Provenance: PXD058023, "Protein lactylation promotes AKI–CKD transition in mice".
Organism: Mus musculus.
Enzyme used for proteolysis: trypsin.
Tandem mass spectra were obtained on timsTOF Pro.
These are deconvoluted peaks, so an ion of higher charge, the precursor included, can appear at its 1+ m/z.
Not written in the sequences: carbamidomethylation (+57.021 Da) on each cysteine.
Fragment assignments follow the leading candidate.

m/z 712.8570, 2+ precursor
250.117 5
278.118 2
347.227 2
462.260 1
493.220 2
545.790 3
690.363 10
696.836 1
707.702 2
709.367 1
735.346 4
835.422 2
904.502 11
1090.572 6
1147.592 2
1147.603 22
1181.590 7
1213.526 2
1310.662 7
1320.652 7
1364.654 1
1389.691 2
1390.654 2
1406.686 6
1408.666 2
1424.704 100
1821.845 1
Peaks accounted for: 250.117 = a2; 278.118 = b2; 347.227 = y3; 462.260 = y4; 545.790 = y8++; 690.363 = y6; 735.346 = b5; 904.502 = y7; 1090.572 = y8; 1147.603 = y9; 1310.662 = y10; 1424.704 = prec
Top candidate: NYGWK(hib)VEDTVK
Assignment confidence: 0.90
Modified residues: hydroxyisobutyrylation on K5
Calculated monoisotopic mass: 1423.6983 Da
Precursor error: +0.8 ppm
Residues the ladder does not order: V6-E7, T9-K11